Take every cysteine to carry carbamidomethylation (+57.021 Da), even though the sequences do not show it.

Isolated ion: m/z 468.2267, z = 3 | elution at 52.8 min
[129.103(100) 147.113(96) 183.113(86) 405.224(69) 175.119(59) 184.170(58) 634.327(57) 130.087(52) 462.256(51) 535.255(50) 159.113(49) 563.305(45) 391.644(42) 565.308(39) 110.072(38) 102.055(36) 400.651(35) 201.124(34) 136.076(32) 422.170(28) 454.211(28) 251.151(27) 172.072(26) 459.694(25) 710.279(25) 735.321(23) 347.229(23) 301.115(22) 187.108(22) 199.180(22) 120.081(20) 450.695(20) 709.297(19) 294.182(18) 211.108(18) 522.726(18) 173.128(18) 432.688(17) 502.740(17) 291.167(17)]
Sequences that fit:
  EVLHCNSTDTVK	fairly high
Chemical formula: C57H95N17O22S
Error: +1.7 ppm
Bond coverage: 4 of 11
Measured neutral mass: 1401.658 Da
Order taken from the database: E1-S7, T10-V11
Annotation:
ion	m/z
y1-H2O	129.103
y1	147.113
y1-NH3	130.087
y4	462.256
y5	563.305
immonium H	110.072
a1	102.055
a2	201.124
b6-H2O	735.321
y3	347.229
b2-H2O	211.108
y9-NH3++	522.726

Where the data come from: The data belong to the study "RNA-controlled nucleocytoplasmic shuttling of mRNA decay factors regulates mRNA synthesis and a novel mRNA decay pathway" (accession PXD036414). Taxonomy: Saccharomyces cerevisiae. Sample details: treatment: anti-FLAG pull-down (bait Xrn1-FLAG); extract: SDS-PAGE in-gel tryptic digest. The digesting enzyme was trypsin. The peptide ions were fragmented by HCD; the mass spectrometer was Q Exactive.